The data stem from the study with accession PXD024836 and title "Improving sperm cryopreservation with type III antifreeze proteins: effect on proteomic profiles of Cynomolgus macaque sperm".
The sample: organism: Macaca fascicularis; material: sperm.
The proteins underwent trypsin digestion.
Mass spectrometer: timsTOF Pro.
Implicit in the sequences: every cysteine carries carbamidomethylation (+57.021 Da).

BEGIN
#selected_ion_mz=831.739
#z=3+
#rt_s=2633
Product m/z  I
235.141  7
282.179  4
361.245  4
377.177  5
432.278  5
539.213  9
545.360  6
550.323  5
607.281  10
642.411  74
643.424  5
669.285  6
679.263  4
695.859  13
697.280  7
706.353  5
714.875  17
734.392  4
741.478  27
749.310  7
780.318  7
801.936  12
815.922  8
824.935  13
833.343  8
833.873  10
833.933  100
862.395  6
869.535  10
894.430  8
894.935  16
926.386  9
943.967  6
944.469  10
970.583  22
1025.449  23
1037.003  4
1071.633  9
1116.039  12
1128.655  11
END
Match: YVGTWVN(deam)GQQEGAAELIHLNHR
Estimated confidence: 40%
Next best: YVGTWVNGQQEGAAELIHLN(deam)HR, 5%
Neutral mass: 2492.195 Da
Marked peaks (top candidate): 894.430 (y16(2+)), 943.967 (y17(2+)), 1037.003 (y18(2+)), 1116.039 (y20(2+)), 607.281 (b5), 706.353 (b6), 235.141 (a2), 894.935 (y16(2+) M+1), 944.469 (y17(2+) M+1)